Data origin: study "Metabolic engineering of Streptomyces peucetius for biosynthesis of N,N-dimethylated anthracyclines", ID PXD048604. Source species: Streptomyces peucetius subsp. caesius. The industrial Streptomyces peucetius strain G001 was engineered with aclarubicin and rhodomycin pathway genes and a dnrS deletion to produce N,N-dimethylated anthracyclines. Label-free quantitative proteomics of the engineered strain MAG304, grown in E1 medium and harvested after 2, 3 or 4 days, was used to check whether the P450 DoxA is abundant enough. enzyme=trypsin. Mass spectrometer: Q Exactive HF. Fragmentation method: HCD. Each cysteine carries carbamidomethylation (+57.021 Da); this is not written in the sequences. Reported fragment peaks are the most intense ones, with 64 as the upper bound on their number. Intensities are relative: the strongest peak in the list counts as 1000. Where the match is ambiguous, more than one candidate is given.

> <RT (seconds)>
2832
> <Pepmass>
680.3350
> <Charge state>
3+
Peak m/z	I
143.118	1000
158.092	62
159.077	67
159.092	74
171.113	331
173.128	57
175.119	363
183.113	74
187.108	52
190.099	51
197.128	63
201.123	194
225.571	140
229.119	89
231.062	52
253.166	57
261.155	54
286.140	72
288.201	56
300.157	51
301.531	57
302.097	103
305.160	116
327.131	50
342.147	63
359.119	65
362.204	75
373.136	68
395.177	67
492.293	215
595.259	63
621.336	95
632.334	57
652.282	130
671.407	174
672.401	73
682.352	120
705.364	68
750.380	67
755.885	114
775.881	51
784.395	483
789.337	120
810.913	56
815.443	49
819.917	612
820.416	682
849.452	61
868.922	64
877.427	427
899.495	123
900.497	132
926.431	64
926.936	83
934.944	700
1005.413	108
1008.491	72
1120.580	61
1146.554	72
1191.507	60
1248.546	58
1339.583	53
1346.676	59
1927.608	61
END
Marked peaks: 175.119 y1, 492.293 y4, 621.336 y5, 750.380 y6, 682.352 y11 2+, 755.885 y12 2+, 784.395 y13 2+, 819.917 y14 2+, 877.427 y15 2+, 934.944 y16 2+, 171.113 b2, 286.140 b3, 158.092 y1-NH3, 305.160 y2-NH3, 1146.554 y9-NH3, 1346.676 y11-NH3, 775.881 y13-NH3 2+, 810.913 y14-H2O 2+, 868.922 y15-NH3 2+, 926.431 y16-NH3 2+, 143.118 a2, 173.128 internal-TV-CO, 183.113 internal-TV-H2O, 201.123 internal-TV, 231.062 internal-DD, 300.157 internal-EGL, 302.097 internal-DDA, 359.119 internal-DDAG, 820.416 y14 2+ isotope, 926.936 y16-NH3 2+ isotope
Call: AVDDAGFTVRQEEEGLFR
P(correct): 99%
Also possible: none found
Mods: none; Elemental formula: C88H135N25O31; Monoisotopic mass: 2037.9756 Da; Precursor error: +3.7 ppm; Bonds covered: 10 of 17